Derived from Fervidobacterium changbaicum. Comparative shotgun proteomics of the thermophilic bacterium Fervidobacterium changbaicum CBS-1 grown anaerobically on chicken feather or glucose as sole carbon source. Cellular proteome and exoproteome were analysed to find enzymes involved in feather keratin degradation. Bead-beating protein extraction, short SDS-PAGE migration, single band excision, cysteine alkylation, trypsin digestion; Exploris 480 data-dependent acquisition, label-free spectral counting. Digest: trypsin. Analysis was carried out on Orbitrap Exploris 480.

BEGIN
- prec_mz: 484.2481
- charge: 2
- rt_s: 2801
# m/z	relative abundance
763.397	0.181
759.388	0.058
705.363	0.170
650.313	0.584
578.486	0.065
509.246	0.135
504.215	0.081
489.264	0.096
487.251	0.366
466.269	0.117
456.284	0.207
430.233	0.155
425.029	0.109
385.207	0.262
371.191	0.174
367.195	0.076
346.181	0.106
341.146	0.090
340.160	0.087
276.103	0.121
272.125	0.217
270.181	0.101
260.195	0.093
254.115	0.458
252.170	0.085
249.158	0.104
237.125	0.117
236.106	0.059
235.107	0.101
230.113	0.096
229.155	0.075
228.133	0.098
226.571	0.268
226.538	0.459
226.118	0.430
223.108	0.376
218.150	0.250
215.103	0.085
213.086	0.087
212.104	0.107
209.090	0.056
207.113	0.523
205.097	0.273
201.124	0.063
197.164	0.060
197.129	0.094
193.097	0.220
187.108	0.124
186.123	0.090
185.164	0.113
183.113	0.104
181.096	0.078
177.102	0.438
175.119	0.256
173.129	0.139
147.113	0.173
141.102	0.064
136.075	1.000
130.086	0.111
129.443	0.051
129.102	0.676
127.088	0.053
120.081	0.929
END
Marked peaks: y1 +K 147.113; y2 +A 218.150; y4 +PD 430.233; y5 +G 487.251; y6 +Y 650.313; y7 +I 763.397; b2 +GF 205.097; y1-H2O 129.102; y1-NH3 130.086; y2-NH3 201.124; a2 177.102; int GPDA 341.146; Imm-F 120.081; Imm-Y 136.075
Peptide: GFIYGPDAK (0.99)
Modified residues: none
Calculated mass: 966.4811 Da
Intensity explained: 42%
Backbone bonds with an ion: 6 of 8
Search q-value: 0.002
Measured neutral mass: 966.482 Da
Stretches of unproven order: G1-F2, P6-D7